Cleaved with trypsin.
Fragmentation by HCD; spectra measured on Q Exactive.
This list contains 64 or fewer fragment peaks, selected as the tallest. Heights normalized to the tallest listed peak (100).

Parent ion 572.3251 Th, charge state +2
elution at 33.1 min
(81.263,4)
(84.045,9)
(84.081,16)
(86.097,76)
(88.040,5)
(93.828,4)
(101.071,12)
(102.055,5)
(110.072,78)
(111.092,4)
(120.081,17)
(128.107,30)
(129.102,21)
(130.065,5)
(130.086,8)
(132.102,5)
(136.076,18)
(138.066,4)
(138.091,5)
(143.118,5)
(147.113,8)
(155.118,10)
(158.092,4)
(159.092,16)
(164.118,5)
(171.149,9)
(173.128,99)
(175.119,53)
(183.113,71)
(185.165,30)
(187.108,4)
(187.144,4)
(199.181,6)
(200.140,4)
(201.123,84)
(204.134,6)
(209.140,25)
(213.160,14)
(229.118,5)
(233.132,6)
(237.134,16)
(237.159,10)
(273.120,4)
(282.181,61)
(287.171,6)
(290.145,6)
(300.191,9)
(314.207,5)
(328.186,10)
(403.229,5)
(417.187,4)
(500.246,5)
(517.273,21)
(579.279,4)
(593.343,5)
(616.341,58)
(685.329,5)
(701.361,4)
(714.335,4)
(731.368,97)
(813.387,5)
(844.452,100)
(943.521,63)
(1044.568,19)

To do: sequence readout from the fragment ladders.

The precursor is at m/z 572.3251, its charge is 2+, and its neutral mass is 1142.636 Da.

y series, read from the C-terminus, beginning at water plus a proton (19.018):
y1 175.119: +156.101 = R
y2 290.145: +115.026 = D
y(n) 616.341: +326.196 = an unresolved gap
y(n) 731.368: +115.027 = D
y(n) 844.452: +113.084 = L/I
y(n) 943.521: +99.069 = V
y(n) 1044.568: +101.047 = T
MH+ minus the last y ion: 99.07 = V

b series, N-terminal end first, starting from the mass of a proton (1.007):
b2 201.123: +200.116 = possibly L/I + S, or T + V
b3 300.191: +99.068 = V

So far the sequence reads VTVLD<326.196>DR, with masses in place of the unread parts. L stands for leucine or isoleucine, which have the same mass.

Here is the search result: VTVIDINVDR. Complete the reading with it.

326.196 Da is INV, whose residues add up to 326.195.
The whole peptide comes to 1142.630 Da, against 1142.636 measured.

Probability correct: 0.99
Assignments: 86.097: imm(L/I), 88.040: imm(D), 158.092: y1-NH3, 173.128: a2, 175.119: y1, 183.113: b2-H2O, 185.165: internal VI-CO, 201.123: b2, 213.160: internal VI, 229.118: internal ID, 273.120: y2-NH3, 282.181: b3-H2O, 290.145: y2, 300.191: b3, 314.207: internal TVI, 328.186: internal VID, 616.341: y5, 714.335: y6-NH3, 731.368: y6, 844.452: y7, 943.521: y8, 1044.568: y9